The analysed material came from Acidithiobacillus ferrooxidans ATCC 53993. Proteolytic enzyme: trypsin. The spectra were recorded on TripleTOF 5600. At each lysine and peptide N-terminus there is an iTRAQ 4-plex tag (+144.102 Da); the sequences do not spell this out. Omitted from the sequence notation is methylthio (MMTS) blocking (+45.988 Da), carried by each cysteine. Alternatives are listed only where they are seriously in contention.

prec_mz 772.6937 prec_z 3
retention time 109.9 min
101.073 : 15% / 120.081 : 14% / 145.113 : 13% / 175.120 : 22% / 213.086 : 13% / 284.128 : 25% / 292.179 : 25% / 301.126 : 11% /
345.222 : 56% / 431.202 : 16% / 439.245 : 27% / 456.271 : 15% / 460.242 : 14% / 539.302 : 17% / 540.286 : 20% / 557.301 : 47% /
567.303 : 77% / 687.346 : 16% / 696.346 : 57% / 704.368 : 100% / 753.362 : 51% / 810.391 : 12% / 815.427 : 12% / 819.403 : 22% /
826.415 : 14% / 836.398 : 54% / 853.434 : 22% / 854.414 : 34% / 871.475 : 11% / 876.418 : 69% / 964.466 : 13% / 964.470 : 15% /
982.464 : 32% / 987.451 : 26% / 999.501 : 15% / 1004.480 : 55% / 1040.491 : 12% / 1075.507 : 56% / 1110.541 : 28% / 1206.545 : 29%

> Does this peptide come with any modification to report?
Nope.

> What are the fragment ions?
120.08 imm F, 175.12 y1, 213.09 PD internal, 292.18 b1, 345.22 y3, 439.25 b2, 460.24 y4, 539.30 a3, 540.29 y5-NH3, 557.30 y5, 567.30 b3, 687.35 y6-NH3, 696.35 b4, 704.37 y6, 753.36 b5, 819.40 y7, 826.42 a6, 836.40 b6-H2O, 854.41 b6, 876.42 y8, 964.47 b7-H2O, 982.46 b7, 987.45 y9-NH3, 1004.48 y9, 1075.51 y10, 1110.54 b8, 1206.55 y11

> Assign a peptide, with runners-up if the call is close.
- FFQEGTQQMAQGDFPDAVR: 0.99

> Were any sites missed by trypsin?
None present.